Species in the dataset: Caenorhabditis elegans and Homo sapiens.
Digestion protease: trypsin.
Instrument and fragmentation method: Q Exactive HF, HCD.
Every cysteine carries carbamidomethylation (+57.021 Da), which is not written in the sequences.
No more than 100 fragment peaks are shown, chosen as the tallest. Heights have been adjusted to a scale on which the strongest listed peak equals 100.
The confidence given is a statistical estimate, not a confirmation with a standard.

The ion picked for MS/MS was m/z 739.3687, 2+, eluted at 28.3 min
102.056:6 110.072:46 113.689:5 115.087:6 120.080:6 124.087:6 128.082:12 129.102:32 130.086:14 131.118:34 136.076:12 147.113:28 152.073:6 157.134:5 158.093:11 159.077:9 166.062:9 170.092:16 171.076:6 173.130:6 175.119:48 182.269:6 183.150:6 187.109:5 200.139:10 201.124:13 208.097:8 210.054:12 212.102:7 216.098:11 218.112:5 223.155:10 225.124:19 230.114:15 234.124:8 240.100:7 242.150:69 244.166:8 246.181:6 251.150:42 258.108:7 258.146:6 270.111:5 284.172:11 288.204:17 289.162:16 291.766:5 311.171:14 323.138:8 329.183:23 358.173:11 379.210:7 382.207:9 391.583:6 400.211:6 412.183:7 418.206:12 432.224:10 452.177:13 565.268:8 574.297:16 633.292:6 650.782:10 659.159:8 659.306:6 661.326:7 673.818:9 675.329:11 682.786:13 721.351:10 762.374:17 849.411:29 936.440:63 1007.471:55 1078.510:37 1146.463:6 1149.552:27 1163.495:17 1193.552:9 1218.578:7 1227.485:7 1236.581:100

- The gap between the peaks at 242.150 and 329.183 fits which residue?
  A difference of 87.033 is observed; it matches serine (S), residue mass 87.032.

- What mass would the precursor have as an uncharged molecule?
  Result 1476.723 Da; calc: (m/z − 1.00728) × 2.

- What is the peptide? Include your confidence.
  IQSAAASSSTGVENR
P(correct): 0.99
Other possibilities: n/a

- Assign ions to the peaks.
  E immonium = 102.056, y1-NH3 = 158.093, int SA = 159.077, y1 = 175.119, int SAA-H2O = 212.102, int QS = 216.098, b2-NH3 = 225.124, int SAA = 230.114, b2 = 242.150, int TGV = 258.146, y2 = 289.162, b3-H2O = 311.171, b3 = 329.183, int QSAA = 358.173, b4-H2O = 382.207, y3 = 418.206, y5 = 574.297, y14-H2O 2+ = 673.818, y7 = 762.374, y8 = 849.411, y9 = 936.440, y10 = 1007.471, y11 = 1078.510, y12 = 1149.552, y13-H2O = 1218.578, y13 = 1236.581

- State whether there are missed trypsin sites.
  None present.